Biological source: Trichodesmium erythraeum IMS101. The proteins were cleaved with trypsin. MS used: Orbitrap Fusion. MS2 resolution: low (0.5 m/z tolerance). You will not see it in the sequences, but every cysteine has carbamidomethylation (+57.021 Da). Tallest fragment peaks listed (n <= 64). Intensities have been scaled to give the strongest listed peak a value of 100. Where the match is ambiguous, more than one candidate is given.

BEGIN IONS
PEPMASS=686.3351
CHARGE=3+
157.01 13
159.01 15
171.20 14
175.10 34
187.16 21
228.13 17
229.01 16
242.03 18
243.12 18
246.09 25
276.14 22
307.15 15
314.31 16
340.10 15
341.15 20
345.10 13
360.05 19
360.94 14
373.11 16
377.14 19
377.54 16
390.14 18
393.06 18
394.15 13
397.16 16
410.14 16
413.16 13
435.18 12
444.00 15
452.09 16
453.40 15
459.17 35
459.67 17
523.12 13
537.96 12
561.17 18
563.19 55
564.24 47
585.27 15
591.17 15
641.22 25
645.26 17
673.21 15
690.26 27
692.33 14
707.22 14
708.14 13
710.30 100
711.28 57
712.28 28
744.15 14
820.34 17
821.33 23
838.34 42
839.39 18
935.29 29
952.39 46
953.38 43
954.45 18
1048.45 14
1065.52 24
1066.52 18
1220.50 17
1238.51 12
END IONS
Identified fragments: 175.10 (y1 +R) | 377.14 (y3 +SD) | 563.19 (y4 +W) | 710.30 (y5 +F) | 838.34 (y6 +Q) | 952.39 (y7 +N) | 1065.52 (y8 +L) | 246.09 (b2 +MN) | 393.06 (b3 +F) | 707.22 (b6 +QSV) | 820.34 (b7 +I) | 692.33 (y5-H2O) | 821.33 (y6-NH3) | 1048.45 (y8-NH3) | 1220.50 (y10-NH3) | 228.13 (b2-H2O) | 591.17 (b5-NH3) | 690.26 (b6-NH3) | 159.01 (Imm-W) | 711.28 (y5+i) | 839.39 (y6+i) | 1066.52 (y8+i)
Hits:
1. MNFQSVIATLNQFWSDR	0.99
Elemental formula: C92H137N25O27S; Monoisotopic mass: 2055.9836 Da; Explained intensity: 45%; Cleavages seen: 11 of 16; Organism: Trichodesmium erythraeum